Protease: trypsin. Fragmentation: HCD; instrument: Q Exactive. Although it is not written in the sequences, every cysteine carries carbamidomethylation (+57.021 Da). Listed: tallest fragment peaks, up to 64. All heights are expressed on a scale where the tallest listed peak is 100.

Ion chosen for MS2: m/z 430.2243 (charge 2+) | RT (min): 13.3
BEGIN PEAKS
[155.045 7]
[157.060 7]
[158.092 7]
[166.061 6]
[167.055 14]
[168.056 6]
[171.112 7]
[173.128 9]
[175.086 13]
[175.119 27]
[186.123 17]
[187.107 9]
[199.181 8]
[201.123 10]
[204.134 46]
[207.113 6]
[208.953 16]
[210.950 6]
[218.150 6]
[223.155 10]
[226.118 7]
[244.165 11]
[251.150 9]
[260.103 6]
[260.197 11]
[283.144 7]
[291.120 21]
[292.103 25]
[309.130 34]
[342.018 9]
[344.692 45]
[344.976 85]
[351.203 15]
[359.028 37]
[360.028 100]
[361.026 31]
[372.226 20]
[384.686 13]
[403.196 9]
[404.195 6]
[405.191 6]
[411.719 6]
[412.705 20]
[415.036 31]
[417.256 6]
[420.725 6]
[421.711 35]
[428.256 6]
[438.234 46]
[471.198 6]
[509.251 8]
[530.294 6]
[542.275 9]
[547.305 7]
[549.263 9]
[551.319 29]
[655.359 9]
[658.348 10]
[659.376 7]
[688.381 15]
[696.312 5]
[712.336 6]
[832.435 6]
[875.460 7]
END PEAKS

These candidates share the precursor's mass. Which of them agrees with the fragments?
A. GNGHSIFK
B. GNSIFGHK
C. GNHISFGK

C, GNHISFGK.

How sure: confident, 99%
Explained peaks: 204.134 (y2), 351.203 (y3), 438.234 (y4), 551.319 (y5), 688.381 (y6), 344.692 (y6²⁺), 309.130 (b3), 509.251 (b5), 186.123 (y2-H2O), 187.107 (y2-NH3), 155.045 (b2-NH3), 291.120 (b3-H2O), 292.103 (b3-NH3), 405.191 (b4-NH3), 696.312 (b7-NH3), 421.711 (parent-NH3²⁺)